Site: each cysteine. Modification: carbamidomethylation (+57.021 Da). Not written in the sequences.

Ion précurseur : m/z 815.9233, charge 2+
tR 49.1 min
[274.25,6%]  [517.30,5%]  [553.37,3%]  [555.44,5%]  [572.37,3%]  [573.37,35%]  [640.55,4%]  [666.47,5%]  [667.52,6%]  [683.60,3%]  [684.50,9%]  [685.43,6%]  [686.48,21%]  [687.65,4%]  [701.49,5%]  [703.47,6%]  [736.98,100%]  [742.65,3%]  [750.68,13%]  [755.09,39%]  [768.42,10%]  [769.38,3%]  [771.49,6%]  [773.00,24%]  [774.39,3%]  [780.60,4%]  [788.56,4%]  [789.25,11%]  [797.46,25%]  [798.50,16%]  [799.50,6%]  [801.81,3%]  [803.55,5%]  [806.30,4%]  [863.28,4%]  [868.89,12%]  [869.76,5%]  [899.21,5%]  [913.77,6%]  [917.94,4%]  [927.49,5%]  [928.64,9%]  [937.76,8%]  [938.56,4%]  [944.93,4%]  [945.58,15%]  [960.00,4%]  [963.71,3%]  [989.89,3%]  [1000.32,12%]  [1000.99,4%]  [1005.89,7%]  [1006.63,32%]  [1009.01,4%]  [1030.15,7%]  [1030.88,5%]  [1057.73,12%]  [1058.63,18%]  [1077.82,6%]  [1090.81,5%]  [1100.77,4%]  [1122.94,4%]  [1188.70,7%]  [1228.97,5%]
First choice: ISEIMEIELPSDVR
Certainty: 90%
Other contenders: -
Mods: none
Elemental formula: C70H119N17O25S
Explained intensity: 29%
Bonds covered: 6 of 13
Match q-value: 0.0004
Protein: Glycerol-3-phosphate dehydrogenase [NAD(P)+] (gpsA, P46919)
Residues: 116-129
Protein's organism: Bacillus subtilis
Neutral mass: 1629.832 Da
Annotated peaks: 274.25 = y2, 573.37 = y5, 686.48 = y6, 928.64 = y8, 1057.73 = y9, 1188.70 = y10, 703.47 = b6, 945.58 = b8, 1058.63 = b9, 555.44 = y5-18, 797.46 = y7-18, 750.68 = y13-18^2, 927.49 = b8-18, 788.56 = a7, 687.65 = y6 M+1

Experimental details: The sample comes from Bacillus subtilis subsp. subtilis str. 168. Recorded for this sample: strain: 168 trp+; material: cells (intracellular proteins); extract: Arg-C digest; method: LTQ Orbitrap Elite, CID. Tandem mass spectra were obtained by CID. Expect fragment mass errors of up to 0.5 m/z.